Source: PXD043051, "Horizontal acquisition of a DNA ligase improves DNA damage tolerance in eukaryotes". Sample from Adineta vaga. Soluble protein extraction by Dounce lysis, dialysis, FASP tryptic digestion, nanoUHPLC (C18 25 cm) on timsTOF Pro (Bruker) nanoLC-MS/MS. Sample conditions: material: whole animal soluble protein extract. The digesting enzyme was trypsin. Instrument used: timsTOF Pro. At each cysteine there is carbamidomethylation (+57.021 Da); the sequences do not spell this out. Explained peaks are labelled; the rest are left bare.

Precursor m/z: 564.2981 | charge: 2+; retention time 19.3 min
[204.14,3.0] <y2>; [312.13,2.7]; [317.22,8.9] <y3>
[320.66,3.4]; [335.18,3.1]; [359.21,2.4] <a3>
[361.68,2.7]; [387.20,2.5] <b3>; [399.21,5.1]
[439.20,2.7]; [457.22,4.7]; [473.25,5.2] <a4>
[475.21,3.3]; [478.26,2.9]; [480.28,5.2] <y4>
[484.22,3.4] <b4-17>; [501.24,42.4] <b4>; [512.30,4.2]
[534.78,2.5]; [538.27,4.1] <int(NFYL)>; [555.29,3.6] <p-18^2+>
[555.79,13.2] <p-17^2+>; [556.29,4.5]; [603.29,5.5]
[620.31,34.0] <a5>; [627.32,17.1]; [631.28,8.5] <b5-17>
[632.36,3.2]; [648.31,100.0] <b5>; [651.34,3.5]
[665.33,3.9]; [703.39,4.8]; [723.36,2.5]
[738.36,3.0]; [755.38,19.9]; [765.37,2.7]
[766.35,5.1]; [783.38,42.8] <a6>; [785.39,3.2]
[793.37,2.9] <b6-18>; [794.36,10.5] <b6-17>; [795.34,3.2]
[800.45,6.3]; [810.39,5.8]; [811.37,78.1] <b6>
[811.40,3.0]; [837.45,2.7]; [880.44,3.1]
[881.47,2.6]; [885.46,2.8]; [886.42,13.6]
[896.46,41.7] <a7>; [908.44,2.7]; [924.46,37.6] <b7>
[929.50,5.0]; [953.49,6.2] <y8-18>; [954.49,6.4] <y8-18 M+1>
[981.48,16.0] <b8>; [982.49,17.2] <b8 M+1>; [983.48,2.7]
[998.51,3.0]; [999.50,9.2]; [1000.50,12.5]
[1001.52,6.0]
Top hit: RETNFYLGK (prob. 99%)
Precursor error: +4.0 ppm
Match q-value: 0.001
Observed mass: 1126.582 Da
Order taken from the database: R1-T3